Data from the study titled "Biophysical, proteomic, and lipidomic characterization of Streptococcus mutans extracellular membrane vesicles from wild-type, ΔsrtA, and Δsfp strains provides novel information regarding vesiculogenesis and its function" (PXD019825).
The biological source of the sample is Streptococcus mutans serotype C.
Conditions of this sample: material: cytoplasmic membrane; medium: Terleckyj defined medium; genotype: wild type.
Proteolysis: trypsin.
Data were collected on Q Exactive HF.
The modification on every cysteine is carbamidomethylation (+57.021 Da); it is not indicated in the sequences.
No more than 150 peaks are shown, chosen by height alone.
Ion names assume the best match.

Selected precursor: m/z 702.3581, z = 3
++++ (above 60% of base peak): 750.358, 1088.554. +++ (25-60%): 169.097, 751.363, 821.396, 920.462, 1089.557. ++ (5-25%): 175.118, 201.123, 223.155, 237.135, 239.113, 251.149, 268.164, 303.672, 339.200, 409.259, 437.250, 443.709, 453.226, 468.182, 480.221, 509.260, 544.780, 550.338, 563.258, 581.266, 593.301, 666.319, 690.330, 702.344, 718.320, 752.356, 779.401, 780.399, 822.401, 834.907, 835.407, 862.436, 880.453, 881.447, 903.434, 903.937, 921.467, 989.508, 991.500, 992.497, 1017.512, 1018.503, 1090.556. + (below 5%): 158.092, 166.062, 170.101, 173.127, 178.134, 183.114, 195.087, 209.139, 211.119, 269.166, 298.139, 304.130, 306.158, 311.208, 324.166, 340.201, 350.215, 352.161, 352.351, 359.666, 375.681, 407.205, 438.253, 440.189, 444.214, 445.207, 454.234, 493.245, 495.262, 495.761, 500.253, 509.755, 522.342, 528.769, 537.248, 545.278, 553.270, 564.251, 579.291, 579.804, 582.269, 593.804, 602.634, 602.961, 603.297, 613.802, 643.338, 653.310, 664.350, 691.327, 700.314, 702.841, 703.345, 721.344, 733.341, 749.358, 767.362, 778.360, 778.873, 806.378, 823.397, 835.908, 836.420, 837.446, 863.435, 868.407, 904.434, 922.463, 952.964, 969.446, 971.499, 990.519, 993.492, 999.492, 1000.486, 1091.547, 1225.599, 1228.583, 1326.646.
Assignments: [(175.12, "y1 +R"), (306.16, "y2 +M"), (453.23, "y3 +F"), (653.31, "y5 +AE"), (750.36, "y6 +P"), (375.68, "y6^2"), (821.40, "y7 +A"), (920.46, "y8 +V"), (991.50, "y9 +A"), (1088.55, "y10 +P"), (544.78, "y10^2"), (1225.60, "y11 +H"), (1326.65, "y12 +T"), (721.34, "y13^2 +D"), (778.36, "y14^2 +N"), (834.91, "y15^2 +I"), (903.43, "y16^2 +H"), (952.96, "y17^2 +V"), (201.12, "b2 +IS"), (437.25, "b4 +VH"), (550.34, "b5 +I"), (779.40, "b7 +ND"), (880.45, "b8 +T"), (1017.51, "b9 +H"), (509.26, "b9^2"), (593.30, "b11^2 +PA"), (158.09, "y1-NH3"), (564.25, "y4-H2O"), (733.34, "y6-NH3"), (183.11, "b2-H2O"), (862.44, "b8-H2O"), (999.49, "b9-H2O"), (500.25, "b9-H2O^2"), (173.13, "a2"), (522.34, "a5"), (989.51, "a9"), (169.10, "internal-PA"), (209.14, "internal-VH-CO"), (211.12, "internal-TH-CO"), (223.16, "internal-HI-CO"), (237.14, "internal-VH"), (239.11, "internal-TH"), (251.15, "internal-HI"), (268.16, "internal-PAV"), (298.14, "internal-PAE"), (324.17, "internal-SVH"), (339.20, "internal-PAVA"), (350.22, "internal-VHI"), (407.21, "internal-THPA"), (445.21, "internal-PAEF"), (468.18, "internal-NDTH"), (480.22, "internal-HIND"), (170.10, "internal-PA M+1"), (269.17, "internal-PAV M+1"), (340.20, "internal-PAVA M+1"), (438.25, "b4 M+1"), (545.28, "y10^2 M+1"), (593.80, "b11^2 M+1"), (751.36, "y6 M+1"), (780.40, "b7 M+1"), (822.40, "y7 M+1"), (823.40, "y7 M+2"), (835.41, "y15^2 M+1"), (835.91, "y15^2 M+2"), (863.44, "b8-H2O M+1"), (903.94, "y16^2 M+1"), (904.43, "y16^2 M+2"), (921.47, "y8 M+1"), (922.46, "y8 M+2"), (990.52, "a9 M+1"), (992.50, "y9 M+1"), (1089.56, "y10 M+1"), (1090.56, "y10 M+2")]
Best candidate: ISVHINDTHPAVAPAEFMR - secure, 99%
Modified residues: none; Theoretical neutral mass: 2104.0524 Da; Explained intensity: 81%; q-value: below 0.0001; Protein match: Alpha-1,4 glucan phosphorylase (IGS65_001035, A0AAX1K3M9); Position in protein: 305-323; Precursor neutral mass: 2104.052 Da; Order taken from the database: I1-S2, A15-E16